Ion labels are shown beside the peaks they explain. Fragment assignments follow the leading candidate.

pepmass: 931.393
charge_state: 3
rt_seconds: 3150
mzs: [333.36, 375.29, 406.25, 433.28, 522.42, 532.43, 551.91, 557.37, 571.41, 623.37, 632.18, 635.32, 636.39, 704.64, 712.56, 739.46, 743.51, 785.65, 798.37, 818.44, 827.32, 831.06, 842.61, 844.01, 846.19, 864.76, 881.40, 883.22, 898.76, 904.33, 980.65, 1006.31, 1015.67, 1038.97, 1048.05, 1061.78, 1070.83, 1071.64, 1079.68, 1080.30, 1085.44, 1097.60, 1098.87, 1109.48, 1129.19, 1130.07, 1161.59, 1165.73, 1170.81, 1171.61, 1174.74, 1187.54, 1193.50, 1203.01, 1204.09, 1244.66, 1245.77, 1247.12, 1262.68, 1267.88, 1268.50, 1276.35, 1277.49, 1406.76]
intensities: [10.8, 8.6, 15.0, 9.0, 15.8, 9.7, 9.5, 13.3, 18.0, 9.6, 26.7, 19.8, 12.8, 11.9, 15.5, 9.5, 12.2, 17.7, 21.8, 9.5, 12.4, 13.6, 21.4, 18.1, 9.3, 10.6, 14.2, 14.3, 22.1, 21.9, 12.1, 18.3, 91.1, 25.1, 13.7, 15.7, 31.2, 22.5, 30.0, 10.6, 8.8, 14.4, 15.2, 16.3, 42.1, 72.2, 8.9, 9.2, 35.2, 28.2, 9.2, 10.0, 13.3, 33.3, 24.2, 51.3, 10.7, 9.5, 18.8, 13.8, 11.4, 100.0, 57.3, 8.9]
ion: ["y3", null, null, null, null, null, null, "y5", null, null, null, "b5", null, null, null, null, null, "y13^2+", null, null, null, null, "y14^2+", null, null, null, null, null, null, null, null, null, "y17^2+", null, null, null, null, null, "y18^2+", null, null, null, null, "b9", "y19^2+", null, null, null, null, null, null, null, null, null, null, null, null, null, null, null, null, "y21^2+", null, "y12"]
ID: LQFM[Oxidation]VQGC[Carbamidomethyl]ENM[Dioxidation]C[Carbamidomethyl]PSMNLFSHGTR
Assignment confidence: 80%
Competing matches: LQFM[Oxidation]VQGC[Carbamidomethyl]ENMC[Carbamidomethyl]PSM[Dioxidation]NLFSHGTR, 10%
The doubt is over which residue is modified.
Taxon: Sus scrofa; Observed mass: 2791.157 Da

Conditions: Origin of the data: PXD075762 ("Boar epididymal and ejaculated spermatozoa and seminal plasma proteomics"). Derived from Sus scrofa domesticus. The proteins were cleaved with trypsin. Note that the data were acquired on LTQ Orbitrap Velos with CID fragmentation. The fragment scans are low resolution (about ±0.5 m/z).